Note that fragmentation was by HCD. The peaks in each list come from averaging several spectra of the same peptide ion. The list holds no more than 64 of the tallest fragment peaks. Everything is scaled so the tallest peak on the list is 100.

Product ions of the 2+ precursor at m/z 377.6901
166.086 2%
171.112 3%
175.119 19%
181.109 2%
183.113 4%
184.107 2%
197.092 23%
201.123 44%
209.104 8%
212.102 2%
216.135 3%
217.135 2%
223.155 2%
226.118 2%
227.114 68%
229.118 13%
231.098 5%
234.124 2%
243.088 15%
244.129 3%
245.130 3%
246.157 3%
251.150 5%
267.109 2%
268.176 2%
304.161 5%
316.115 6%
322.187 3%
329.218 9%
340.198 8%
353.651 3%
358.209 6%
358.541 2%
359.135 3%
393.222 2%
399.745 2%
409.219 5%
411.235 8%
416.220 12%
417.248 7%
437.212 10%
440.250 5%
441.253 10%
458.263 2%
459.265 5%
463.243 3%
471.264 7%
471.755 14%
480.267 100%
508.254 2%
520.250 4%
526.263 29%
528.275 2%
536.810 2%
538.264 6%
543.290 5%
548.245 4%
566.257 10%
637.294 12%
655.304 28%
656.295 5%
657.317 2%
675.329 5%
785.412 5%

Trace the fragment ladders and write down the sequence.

The precursor ion at m/z 377.6901 carries charge 2+, so its neutral mass is 753.366 Da.

We read the y series from the C-terminus, starting from water plus a proton (19.018):
y2 227.114: +208.096 = perhaps A + H (order unknown)
y3 340.198: +113.084 = L/I
y4 411.235: +71.037 = A
y5 526.263: +115.028 = D
y6 655.304: +129.041 = E
Taking the last y ion from MH+ leaves 99.07 = V

These singly charged ions give only part of the sequence: VEDAL{208.096}. Read L as L or I.

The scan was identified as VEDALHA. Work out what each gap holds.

HA accounts for the 208.096 gap (calc. 208.096).
Peptide mass: 753.366 Da (calculated).

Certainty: 99%
What each peak is:
201.123 → a2
209.104 → y2-H2O
227.114 → y2
229.118 → b2
316.115 → internal EDA
322.187 → y3-H2O
340.198 → y3
393.222 → y4-H2O
411.235 → y4
437.212 → internal DALH
508.254 → y5-H2O
526.263 → y5
637.294 → y6-H2O
655.304 → y6